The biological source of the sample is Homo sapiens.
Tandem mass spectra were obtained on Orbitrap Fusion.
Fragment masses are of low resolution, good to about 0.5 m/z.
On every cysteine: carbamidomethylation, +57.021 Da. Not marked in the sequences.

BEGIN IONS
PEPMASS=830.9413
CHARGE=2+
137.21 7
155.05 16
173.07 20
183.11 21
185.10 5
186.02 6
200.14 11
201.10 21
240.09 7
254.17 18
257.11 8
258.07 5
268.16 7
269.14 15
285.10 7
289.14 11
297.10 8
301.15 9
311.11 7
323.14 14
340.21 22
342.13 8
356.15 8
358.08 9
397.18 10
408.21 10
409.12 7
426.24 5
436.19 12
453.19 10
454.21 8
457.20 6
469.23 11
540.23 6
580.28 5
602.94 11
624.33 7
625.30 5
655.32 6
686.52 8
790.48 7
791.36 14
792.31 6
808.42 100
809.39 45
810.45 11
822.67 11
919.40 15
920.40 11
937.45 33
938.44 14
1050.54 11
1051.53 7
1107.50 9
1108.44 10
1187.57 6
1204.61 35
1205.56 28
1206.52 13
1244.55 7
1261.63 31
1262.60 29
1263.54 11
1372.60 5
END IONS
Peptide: VTAQGPGLEPSGNIANK(+8.01) (very strong, 99%)
Theoretical neutral mass: 1659.8671 Da | Matched intensity: 72% | Backbone bonds with an ion: 12 of 16 | Species: Homo sapiens | Order not fixed by the main ion series: V1-T2, A3-Q4, P10-S11, G12-N13
Peaks accounted for: {"y_1-H2O": 137.21, "y_1": 155.05, "a_2": 173.07, "b_2-H2O": 183.11, "b_2": 201.10, "b_3-H2O": 254.17, "y_2": 269.14, "y_3-NH3": 323.14, "y_3": 340.21, "y_4-NH3": 436.19, "y_4": 453.19, "b_5": 457.20, "y_9^2+": 469.23, "y_12^2+": 602.94, "y_6": 624.33, "y_14-H2O^2+": 686.52, "y_8-H2O": 790.48, "y_8-NH3": 791.36, "y_8-NH3 isotope": 792.31, "y_8": 808.42, "y_8 isotope": 809.39, "y_9-H2O": 919.40, "y_9": 937.45, "y_9 isotope": 938.44, "y_10": 1050.54, "y_10 isotope": 1051.53, "y_11": 1107.50, "y_12-NH3": 1187.57, "y_12": 1204.61, "y_12 isotope": 1205.56, "y_13-NH3": 1244.55, "y_13": 1261.63, "y_13 isotope": 1262.60, "y_14-NH3": 1372.60}